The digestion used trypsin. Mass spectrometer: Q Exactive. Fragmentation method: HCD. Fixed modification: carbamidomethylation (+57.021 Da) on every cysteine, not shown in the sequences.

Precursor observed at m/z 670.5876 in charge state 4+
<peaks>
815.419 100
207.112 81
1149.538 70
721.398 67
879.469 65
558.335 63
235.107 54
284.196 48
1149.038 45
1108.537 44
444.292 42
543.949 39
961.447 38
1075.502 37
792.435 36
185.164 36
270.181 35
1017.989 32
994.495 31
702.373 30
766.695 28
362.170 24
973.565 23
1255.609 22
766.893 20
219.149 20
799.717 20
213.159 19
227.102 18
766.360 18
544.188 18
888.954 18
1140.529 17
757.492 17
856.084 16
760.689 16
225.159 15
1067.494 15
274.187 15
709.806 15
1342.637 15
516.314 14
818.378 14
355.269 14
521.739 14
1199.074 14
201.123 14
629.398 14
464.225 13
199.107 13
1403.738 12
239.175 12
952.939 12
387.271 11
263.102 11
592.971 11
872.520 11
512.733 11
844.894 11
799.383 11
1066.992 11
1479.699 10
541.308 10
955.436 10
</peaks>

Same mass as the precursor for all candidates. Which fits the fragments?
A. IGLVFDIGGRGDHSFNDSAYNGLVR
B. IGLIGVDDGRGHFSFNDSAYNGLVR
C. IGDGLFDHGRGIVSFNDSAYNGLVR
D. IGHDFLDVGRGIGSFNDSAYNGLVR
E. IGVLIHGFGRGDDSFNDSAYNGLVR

Answer: A
How many b and y ions does each candidate match? 20 for A, 14 for B, 12 for C, 12 for D and 15 for E.

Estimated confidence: very high
Annotation: 274.187 = y2 +VR; 387.271 = y3 +L; 444.292 = y4 +G; 558.335 = y5 +N; 721.398 = y6 +Y; 792.435 = y7 +A; 879.469 = y8 +S; 994.495 = y9 +D; 1108.537 = y10 +N; 1255.609 = y11 +F; 1342.637 = y12 +S; 1479.699 = y13 +H; 961.447 = y18^2+; 1017.989 = y19^2+ +I; 1075.502 = y20^2+ +D; 1149.038 = y21^2+ +F; 766.360 = y21^3+; 799.383 = y22^3+ +V; 856.084 = y24^3+ +GL; 284.196 = b3 +IGL; 541.308 = y5-17; 952.939 = y18-17^2+; 1066.992 = y20-17^2+; 1140.529 = y21-17^2+; 185.164 = int. LV-28; 207.112 = int. SF-28; 213.159 = int. LV; 235.107 = int. SF; 263.102 = int. FD; 270.181 = int. GLV; 362.170 = int. VFD; 766.695 = y21^3+ 13C; 799.717 = y22^3+ 13C; 1067.494 = y20-17^2+ 13C; 1149.538 = y21^2+ 13C